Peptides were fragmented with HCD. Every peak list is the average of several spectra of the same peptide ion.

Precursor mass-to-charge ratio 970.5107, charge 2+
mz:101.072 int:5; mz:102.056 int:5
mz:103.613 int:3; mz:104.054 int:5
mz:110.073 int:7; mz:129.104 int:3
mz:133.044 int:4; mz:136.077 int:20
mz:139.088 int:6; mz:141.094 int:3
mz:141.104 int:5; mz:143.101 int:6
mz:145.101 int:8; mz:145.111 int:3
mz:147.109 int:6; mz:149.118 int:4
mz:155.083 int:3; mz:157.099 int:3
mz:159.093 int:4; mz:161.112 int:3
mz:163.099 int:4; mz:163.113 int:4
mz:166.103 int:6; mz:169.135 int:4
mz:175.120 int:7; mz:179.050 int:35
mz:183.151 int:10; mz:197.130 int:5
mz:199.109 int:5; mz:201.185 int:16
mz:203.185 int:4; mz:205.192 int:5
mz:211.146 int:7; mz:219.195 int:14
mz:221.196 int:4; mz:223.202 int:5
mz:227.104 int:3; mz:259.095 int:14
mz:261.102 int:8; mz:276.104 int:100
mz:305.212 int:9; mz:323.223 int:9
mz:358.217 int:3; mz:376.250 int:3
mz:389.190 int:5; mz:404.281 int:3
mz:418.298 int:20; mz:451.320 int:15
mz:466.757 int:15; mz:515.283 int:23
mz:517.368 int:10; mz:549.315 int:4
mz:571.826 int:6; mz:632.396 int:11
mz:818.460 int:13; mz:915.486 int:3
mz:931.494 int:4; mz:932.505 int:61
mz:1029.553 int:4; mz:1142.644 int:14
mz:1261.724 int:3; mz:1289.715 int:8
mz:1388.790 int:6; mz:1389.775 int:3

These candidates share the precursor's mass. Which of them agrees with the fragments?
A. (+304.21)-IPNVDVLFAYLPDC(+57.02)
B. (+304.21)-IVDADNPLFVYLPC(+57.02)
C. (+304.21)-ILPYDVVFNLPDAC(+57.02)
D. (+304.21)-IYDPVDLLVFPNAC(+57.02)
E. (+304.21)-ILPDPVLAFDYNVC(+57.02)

B
Series b and y, matched ions: 2 for A, 12 for B, 2 for C, 2 for D and 2 for E.

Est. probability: 99%
Annotated peaks: imm C(cam) = 133.044, imm Y = 136.077, y1 = 179.050, int PL-CO = 183.151, int PL = 211.146, y2 = 276.104, tag ion = 305.212, int PLF = 358.217, y3 = 389.190, b1 = 418.298, b2 = 517.368, b3 = 632.396, b5 = 818.460, b6-NH3 = 915.486, b6 = 932.505, b7 = 1029.553, b8 = 1142.644, a9 = 1261.724, b9 = 1289.715, b10 = 1388.790, b10+i = 1389.775